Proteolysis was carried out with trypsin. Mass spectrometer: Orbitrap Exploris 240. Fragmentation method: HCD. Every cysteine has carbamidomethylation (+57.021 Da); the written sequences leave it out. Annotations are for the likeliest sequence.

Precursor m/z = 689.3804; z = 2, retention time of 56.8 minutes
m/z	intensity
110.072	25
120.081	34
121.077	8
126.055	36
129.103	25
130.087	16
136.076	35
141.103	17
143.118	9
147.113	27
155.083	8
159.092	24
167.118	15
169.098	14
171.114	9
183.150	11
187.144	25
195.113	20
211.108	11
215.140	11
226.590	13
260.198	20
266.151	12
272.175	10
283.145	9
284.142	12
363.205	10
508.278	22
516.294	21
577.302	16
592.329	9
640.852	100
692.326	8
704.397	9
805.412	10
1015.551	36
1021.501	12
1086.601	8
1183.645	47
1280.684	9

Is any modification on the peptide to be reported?
None to report.

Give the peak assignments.
147.113 = y1 +K; 260.198 = y2 +L; 577.302 = y5 +MGE; 692.326 = y6 +D; 805.412 = y7 +L; 1015.551 = y9 +PL; 508.278 = y9 2+; 1086.601 = y10 +A; 1183.645 = y11 +P; 592.329 = y11 2+; 1280.684 = y12 +P; 640.852 = y12 2+; 195.113 = b2 +PP; 363.205 = b4 +PA; 129.103 = y1-H2O; 130.087 = y1-NH3; 167.118 = a2; 141.103 = int(PA-CO); 169.098 = int(PA); 266.151 = int(PPA)

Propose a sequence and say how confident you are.
  PPPAPLLDMGELK - 0.99

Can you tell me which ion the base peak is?
Peak at m/z 640.852, assigned y12 2+: the last 12 residues (PPAPLLDMGELK), charge 2+.

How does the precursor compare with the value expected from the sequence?
The deviation from the calculated m/z of 689.3760 is +6.4 ppm.